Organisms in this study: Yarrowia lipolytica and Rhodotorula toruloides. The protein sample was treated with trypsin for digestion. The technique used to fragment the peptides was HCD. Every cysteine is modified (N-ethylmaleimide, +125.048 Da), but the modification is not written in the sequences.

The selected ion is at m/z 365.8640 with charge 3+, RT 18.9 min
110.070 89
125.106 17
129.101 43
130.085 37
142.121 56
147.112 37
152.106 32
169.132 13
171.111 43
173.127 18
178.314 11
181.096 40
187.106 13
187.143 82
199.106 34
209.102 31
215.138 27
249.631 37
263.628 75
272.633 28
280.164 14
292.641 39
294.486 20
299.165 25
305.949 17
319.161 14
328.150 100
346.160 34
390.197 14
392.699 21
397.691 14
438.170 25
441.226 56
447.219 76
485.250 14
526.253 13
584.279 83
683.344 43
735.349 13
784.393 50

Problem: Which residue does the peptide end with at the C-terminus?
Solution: K, that is, lysine.

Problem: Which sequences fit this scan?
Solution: LTPTVHGAGDK - 0.99

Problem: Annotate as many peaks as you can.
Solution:
* 110.070 = imm. H
* 584.279 = y6
* 187.143 = a2
* 447.219 = y5
* 441.226 = y9²⁺
* 784.393 = y8
* 683.344 = y7
* 171.111 = TP-CO internal
* 129.101 = y1-H2O
* 181.096 = TP-H2O internal
* 292.641 = y6²⁺
* 130.085 = y1-NH3
* 147.112 = y1
* 199.106 = TP internal
* 215.138 = b2
* 392.699 = y8²⁺
* 294.486 = y9³⁺
* 390.197 = y4
* 319.161 = y3